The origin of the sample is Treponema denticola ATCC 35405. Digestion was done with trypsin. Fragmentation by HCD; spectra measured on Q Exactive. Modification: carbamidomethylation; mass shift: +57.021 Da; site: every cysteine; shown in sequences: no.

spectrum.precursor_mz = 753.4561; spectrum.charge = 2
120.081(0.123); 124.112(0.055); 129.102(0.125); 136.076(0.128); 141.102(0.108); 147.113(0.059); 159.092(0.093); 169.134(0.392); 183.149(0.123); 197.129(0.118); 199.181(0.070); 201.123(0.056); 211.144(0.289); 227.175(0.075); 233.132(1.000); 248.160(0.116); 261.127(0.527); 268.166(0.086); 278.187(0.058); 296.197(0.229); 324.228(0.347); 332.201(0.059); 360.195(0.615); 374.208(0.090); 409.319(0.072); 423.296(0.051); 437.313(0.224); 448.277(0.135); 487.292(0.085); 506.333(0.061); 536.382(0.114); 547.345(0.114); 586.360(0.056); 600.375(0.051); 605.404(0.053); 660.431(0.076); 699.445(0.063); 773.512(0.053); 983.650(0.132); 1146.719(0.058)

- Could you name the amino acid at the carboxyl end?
  Residue: lysine (K).

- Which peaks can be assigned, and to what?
  147.113 y1 | 248.160 y2 | 448.277 y4 | 547.345 y5 | 660.431 y6 | 773.512 y7 | 983.650 y9 | 1146.719 y10 | 261.127 b2 | 360.195 b3 | 129.102 y1-H2O | 197.129 b2-CH4SO | 296.197 b3-CH4SO | 233.132 a2 | 332.201 a3 | 183.149 int. PL-CO | 199.181 int. LI-CO | 201.123 int. SI | 211.144 int. PL | 227.175 int. LI | 324.228 int. PLI | 374.208 int. YPL | 437.313 int. PLII | 487.292 int. YPLI | 536.382 int. PLIIV | 136.076 Imm-Y

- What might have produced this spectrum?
  M(ox)IVYPLIIVSITK, confident, 99%

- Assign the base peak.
  The signal at m/z 233.132 corresponds to a2, namely the first 2 residues (MI), charge 1+, minus CO.